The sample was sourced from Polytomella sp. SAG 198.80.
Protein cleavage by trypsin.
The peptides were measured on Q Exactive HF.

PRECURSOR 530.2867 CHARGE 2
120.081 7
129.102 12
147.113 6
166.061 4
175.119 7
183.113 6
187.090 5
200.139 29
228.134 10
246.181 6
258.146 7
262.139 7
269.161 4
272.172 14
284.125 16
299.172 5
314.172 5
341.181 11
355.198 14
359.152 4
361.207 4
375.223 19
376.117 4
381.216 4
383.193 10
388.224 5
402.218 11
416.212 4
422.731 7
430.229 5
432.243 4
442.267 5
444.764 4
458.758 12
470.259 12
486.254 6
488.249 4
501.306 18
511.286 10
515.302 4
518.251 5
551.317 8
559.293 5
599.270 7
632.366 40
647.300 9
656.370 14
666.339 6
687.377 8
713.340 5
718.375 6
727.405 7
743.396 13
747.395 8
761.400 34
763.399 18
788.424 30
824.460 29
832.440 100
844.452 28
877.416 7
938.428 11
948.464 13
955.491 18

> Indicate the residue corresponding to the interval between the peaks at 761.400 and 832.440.
The difference is 71.040, which corresponds to alanine (A), residue mass 71.037.

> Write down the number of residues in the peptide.
Residue count: 10.

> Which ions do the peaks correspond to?
147.113 [y1] | 262.139 [y2] | 375.223 [y3] | 632.366 [y6] | 761.400 [y7] | 832.440 [y8] | 228.134 [b2] | 299.172 [b3] | 129.102 [y1-H2O] | 743.396 [y7-H2O] | 200.139 [a2] | 258.146 [internal-TGV] | 314.172 [internal-LAE]

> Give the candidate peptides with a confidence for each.
NLAETGVLDK
Conf.: 99%

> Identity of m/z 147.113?
m/z 147.113 = y1; the last residue (K), charge 1+.